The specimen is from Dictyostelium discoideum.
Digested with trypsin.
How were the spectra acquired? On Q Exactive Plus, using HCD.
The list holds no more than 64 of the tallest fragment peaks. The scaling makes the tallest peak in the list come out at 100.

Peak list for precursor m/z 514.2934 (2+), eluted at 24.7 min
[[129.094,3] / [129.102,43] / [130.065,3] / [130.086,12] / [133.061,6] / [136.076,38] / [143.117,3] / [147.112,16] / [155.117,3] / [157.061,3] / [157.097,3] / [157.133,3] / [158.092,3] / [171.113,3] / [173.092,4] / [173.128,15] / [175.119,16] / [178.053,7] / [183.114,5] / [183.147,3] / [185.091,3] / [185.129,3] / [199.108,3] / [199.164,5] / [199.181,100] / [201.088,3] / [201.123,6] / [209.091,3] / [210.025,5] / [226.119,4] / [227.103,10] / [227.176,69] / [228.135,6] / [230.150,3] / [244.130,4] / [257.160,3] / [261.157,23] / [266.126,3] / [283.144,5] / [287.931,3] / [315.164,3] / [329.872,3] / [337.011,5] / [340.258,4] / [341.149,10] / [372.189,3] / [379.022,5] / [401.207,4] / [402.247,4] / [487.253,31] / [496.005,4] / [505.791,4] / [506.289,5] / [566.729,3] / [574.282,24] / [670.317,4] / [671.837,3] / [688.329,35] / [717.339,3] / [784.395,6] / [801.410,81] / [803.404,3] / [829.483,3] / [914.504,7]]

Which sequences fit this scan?
LLLNSPENK
Confidence: very high, 99%

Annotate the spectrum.
a2 at 199.181, y7 at 801.410, b2 at 227.176, y1-H2O at 129.102, y6 at 688.329, y4 at 487.253, y5 at 574.282, y2 at 261.157, y1 at 147.112, y1-NH3 at 130.086, int(PE) at 227.103, y8 at 914.504, int(LN) at 228.135, y7-NH3 at 784.395, y7²⁺ at 401.207, y4²⁺ at 244.130, y6-H2O at 670.317, b3 at 340.258, int(PE-CO) at 199.108, int(SP) at 185.091, int(PE-H2O) at 209.091, y3-H2O at 372.189, int(SP-CO) at 157.097, int(LNS) at 315.164

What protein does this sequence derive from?
Uncharacterized protein (DDB_G0270116, Q55CC8), residues 96 to 104.

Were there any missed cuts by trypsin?
No missed sites.

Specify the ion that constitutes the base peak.
m/z: 199.181 | Ion: a2 | Description: the first 2 residues (LL), charge 1+, minus CO

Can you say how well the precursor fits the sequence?
The m/z should be 514.2928 in theory, so the error is +1.3 ppm.